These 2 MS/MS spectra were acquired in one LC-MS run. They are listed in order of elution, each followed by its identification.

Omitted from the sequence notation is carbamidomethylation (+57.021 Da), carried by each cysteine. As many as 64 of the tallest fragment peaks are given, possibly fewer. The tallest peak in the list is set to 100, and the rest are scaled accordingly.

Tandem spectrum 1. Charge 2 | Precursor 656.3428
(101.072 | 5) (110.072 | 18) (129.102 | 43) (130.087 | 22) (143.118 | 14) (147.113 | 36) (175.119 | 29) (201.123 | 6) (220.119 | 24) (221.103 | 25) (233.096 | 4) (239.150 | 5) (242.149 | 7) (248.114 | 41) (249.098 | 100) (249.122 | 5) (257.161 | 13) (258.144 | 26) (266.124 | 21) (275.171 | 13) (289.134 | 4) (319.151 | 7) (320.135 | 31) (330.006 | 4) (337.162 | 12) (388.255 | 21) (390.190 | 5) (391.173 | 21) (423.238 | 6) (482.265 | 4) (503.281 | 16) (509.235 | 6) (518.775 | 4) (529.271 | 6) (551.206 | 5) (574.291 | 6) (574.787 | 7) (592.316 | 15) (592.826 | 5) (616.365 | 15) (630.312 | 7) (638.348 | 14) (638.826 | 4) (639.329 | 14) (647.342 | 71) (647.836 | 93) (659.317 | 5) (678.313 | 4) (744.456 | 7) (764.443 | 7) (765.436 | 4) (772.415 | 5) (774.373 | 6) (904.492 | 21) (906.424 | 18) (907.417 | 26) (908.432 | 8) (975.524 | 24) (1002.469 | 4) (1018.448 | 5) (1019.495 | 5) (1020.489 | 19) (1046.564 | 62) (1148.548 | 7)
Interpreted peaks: y1 +K (147.113), y2 +Q (275.171), y3 +L (388.255), y4 +D (503.281), y5 +L (616.365), y6 +K (744.456), y7 +C (904.492), y8 +A (975.524), y9 +A (1046.564), y10 2+ +H (592.316), b2 +QH (266.124), b3 +A (337.162), y1-H2O (129.102), y1-NH3 (130.087), y2-H2O (257.161), y2-NH3 (258.144), b2-H2O (248.114), b2-NH3 (249.098), b3-H2O (319.151), b3-NH3 (320.135), b4-H2O (390.190), b4-NH3 (391.173), b5-NH3 (551.206), b6-H2O (678.313), b8-H2O (906.424), b9-NH3 (1020.489), b10-NH3 (1148.548), b10-H2O 2+ (574.291), a1 (101.072), prec-H2O 2+ (647.342), prec-NH3 2+ (647.836), int LQ (242.149), int CK (289.134), imm. H (110.072), b10-H2O 2+ 13C (574.787)
Possible sequences: {"QHAACKLDLQK": "confident"}
Matched intensity: 76%; Bonds covered: 10 of 10; Order not shown by the fragments: none

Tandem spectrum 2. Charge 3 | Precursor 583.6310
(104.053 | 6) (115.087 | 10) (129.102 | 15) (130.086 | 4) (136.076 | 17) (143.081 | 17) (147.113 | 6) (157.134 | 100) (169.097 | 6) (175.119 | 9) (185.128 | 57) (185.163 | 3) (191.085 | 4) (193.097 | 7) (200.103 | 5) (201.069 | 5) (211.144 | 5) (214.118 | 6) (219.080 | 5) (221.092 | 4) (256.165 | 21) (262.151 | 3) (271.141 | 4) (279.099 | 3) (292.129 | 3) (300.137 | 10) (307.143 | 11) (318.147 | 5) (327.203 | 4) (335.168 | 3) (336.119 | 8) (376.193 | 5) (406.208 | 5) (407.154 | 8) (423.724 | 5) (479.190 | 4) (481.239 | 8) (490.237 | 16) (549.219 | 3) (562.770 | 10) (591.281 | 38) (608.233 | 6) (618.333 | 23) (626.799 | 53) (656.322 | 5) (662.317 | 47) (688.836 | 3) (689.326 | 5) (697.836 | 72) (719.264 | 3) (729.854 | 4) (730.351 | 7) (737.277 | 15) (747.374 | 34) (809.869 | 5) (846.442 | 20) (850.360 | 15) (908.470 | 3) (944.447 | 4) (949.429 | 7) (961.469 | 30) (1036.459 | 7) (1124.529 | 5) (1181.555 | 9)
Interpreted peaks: y1 +R (175.119), y2 +S (262.151), y3 +N (376.193), y4 +N (490.237), y5 +K (618.333), y6 +E (747.374), y7 +V (846.442), y7 2+ (423.724), y8 +D (961.469), y8 2+ (481.239), y9 +Y (1124.529), y9 2+ (562.770), y10 +G (1181.555), y10 2+ (591.281), y11 2+ +A (626.799), y12 2+ +A (662.317), y13 2+ +A (697.836), y6-NH3 (730.351), y8-NH3 (944.447), y13-H2O 2+ (688.836), y13-NH3 2+ (689.326), int AA-CO (115.087), int AA (143.081), int AL-CO (157.134), int AL (185.128), int GY-CO (193.097), int AAG (200.103), int AAA (214.118), int GY (221.092), int ALA (256.165), int AAAG (271.141), int YD (279.099), int AGY (292.129), int ALAA (327.203), int GYD (336.119), int AGYD (407.154), imm. Y (136.076)
Possible sequences: {"[Acetyl]-KALAAAGYDVEKNNSR": "fairly confident"}
Matched intensity: 80%; Bonds covered: 13 of 15; Order not shown by the fragments: K1-L3

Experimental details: organism=Homo sapiens. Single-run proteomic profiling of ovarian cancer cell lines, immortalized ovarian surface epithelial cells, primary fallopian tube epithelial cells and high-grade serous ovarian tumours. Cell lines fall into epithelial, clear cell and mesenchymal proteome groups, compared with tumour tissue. Experimental condition: material: cell line; strain: PEO1. Peptides were generated by digestion with trypsin. The method of fragmentation was HCD.